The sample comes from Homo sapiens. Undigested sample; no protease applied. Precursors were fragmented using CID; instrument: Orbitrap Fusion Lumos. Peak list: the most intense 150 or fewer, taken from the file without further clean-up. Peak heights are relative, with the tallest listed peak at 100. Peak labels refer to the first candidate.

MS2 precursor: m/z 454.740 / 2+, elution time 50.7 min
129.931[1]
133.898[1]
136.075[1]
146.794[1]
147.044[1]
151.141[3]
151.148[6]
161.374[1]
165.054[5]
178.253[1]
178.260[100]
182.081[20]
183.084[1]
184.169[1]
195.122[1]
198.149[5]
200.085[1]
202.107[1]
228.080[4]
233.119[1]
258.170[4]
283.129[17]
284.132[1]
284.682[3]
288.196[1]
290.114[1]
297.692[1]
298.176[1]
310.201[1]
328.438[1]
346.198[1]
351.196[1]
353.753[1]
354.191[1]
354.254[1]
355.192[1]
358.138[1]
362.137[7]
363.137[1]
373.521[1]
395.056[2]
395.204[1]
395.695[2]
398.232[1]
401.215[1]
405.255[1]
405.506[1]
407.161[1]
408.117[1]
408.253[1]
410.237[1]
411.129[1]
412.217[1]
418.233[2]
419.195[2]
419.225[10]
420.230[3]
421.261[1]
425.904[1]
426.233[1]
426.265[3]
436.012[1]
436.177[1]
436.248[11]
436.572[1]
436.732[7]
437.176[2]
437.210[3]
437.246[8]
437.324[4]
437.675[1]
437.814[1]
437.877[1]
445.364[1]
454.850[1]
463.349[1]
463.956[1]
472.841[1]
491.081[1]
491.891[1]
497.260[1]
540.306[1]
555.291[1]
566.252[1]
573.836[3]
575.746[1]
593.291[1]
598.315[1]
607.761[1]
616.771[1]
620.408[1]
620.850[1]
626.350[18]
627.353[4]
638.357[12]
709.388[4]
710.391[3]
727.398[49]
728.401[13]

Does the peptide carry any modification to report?
No.

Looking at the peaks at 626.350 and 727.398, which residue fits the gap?
That is a gap of 101.048, so it matches threonine (T) (residue mass 101.048).

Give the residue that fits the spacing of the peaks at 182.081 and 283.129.
The gap amounts to 101.048; the matching residue is threonine (T) at residue mass 101.048.

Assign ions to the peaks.
y1 +Y at 182.08 | y2 +T at 283.13 | y4 +TI at 497.26 | b3 +SPI at 298.18 | b5 +GG at 412.22 | b7 +TI at 626.35 | b8 +T at 727.40 | y6-H2O at 593.29 | b8-H2O at 709.39 | int. PIGGT at 426.23 | Imm-Y at 136.08 | y1 13C at 183.08 | y2 13C at 284.13 | b7 13C at 627.35 | b8-H2O 13C at 710.39 | b8 13C at 728.40

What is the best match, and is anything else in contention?
SPIGGTITY [near certain]

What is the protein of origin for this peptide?
Adhesion G protein-coupled receptor F5 (ADGRF5, Q8IZF2), residues 698 to 706.

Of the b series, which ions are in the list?
b3, b5, b7 and b8.

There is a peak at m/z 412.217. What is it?
m/z 412.217 is labelled b5, which refers to the first 5 residues (SPIGG), charge 1+.

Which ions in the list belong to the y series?
y1, y2 and y4.